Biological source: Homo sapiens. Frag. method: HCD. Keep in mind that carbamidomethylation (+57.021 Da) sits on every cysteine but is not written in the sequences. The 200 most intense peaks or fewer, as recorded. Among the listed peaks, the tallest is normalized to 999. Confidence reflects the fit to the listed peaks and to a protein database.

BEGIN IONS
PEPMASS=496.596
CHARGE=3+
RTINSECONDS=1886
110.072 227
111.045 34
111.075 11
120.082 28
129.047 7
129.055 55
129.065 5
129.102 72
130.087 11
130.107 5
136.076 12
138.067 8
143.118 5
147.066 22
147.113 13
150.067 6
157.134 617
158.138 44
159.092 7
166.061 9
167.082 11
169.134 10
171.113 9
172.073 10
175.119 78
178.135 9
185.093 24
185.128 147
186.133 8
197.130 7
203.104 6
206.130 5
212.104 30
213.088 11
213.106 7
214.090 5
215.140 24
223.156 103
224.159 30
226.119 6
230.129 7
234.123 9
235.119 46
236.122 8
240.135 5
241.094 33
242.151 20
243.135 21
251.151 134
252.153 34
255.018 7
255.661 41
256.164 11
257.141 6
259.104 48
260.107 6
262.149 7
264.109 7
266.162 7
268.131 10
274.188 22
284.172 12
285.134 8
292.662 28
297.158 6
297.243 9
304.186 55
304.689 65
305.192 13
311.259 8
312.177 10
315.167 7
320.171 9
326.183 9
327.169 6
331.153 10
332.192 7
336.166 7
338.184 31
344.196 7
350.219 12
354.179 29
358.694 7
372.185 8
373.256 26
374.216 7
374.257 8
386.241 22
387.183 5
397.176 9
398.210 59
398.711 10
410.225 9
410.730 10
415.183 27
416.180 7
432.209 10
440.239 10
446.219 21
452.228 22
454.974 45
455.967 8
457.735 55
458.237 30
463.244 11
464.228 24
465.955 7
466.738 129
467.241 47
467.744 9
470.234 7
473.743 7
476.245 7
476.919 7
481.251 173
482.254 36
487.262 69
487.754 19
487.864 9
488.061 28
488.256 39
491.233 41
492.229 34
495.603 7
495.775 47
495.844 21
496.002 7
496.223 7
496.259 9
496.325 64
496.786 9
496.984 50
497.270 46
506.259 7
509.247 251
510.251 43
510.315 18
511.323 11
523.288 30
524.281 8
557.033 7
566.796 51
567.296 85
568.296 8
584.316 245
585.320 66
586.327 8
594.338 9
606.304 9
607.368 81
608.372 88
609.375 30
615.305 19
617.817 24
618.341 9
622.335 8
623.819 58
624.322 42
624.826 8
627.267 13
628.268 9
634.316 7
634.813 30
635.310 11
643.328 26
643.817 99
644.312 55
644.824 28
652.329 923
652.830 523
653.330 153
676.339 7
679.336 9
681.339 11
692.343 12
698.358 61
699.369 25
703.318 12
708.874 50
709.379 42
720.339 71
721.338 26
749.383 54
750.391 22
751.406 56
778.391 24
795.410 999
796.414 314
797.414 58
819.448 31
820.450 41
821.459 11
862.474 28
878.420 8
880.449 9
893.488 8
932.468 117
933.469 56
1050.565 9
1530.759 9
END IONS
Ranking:
- ALGNSLHPNPPQSR, 99%
PTMs: none | Formula: C63H102N22O20 | Intensity explained: 67% | Bonds covered: 11 of 13 | Species: Homo sapiens | Precursor neutral mass: 1486.766 Da
Peaks accounted for: 110.072 [H immonium], 111.075 [H immonium+i], 143.118 [int. LG-CO], 157.134 [a2], 158.138 [a2+i], 171.113 [int. LG], 172.073 [int. GN], 175.119 [y1], 185.128 [b2], 186.133 [b2+i], 212.104 [int. PN], 213.106 [int. PN+i], 223.156 [int. LH-CO], 224.159 [int. LH-CO+i], 226.119 [int. PQ], 235.119 [int. HP], 236.122 [int. HP+i], 241.094 [int. GNS-H2O], 242.151 [b3], 251.151 [int. LH], 252.153 [int. LH+i], 259.104 [int. GNS], 260.107 [int. GNS+i], 262.149 [y2], 292.662 [y5²⁺], 297.158 [int. NSL-H2O], 315.167 [int. NSL], 338.184 [b4-H2O], 372.185 [int. LGNS], 398.210 [y7²⁺], 398.711 [y7²⁺+i], 446.219 [int. HPNP], 452.228 [int. NSLH], 457.735 [y8-H2O²⁺], 458.237 [y8-H2O²⁺+i], 466.738 [y8²⁺], 467.241 [y8²⁺+i], 467.744 [y8²⁺+2i], 470.234 [y4-NH3], 487.262 [y4], 566.796 [y10²⁺], 584.316 [y5], 585.320 [y5+i], 586.327 [y5+2i], 615.305 [y11-NH3²⁺], 623.819 [y11²⁺], 624.322 [y11²⁺+i], 624.826 [y11²⁺+2i], 643.328 [y12-H2O²⁺], 643.817 [y12-NH3²⁺], 652.329 [y12²⁺], 652.830 [y12²⁺+i], 653.330 [y12²⁺+2i], 676.339 [b7-NH3], 681.339 [y6-NH3], 698.358 [y6], 708.874 [y13²⁺], 709.379 [y13²⁺+i], 778.391 [y7-NH3], 795.410 [y7], 796.414 [y7+i], 797.414 [y7+2i], 932.468 [y8], 933.469 [y8+i]